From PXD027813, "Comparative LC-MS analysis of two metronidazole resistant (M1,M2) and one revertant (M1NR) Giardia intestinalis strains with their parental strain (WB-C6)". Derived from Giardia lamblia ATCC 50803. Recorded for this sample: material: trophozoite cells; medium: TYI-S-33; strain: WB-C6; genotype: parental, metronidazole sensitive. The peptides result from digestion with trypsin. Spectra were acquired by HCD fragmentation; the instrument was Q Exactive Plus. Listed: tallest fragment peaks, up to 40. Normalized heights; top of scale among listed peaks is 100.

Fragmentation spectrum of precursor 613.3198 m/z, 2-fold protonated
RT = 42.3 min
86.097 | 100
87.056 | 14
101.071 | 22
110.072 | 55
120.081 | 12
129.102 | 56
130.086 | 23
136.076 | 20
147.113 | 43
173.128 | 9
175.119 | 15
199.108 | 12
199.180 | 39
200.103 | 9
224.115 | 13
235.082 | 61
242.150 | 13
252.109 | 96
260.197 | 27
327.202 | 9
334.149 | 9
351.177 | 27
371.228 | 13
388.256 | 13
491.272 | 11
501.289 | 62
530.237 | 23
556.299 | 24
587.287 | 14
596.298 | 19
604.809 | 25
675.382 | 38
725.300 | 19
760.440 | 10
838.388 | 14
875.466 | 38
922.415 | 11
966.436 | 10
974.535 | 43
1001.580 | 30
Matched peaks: [(86.097, "imm. L/I"), (87.056, "a(1)"), (101.071, "imm. Q"), (110.072, "imm. H"), (129.102, "y(1)-H2O"), (130.086, "y(1)-NH3"), (147.113, "y(1)"), (224.115, "a(2)"), (235.082, "b(2)-NH3"), (242.150, "int. LQ"), (252.109, "b(2)"), (260.197, "y(2)"), (334.149, "b(3)-NH3"), (351.177, "b(3)"), (371.228, "y(3)-NH3"), (388.256, "y(3)"), (556.299, "y(9) 2+"), (604.809, "precursor-NH3 2+"), (725.300, "b(6)"), (760.440, "y(6)"), (838.388, "b(7)"), (875.466, "y(7)"), (974.535, "y(8)")]
Proposed peptide: NHVDC(cam)VLQLK (confidence 0.99)
Modifications: carbamidomethylation on C5; Formula: C52H88N16O16S; Intensity explained: 69%; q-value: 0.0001; Taxon: Giardia intestinalis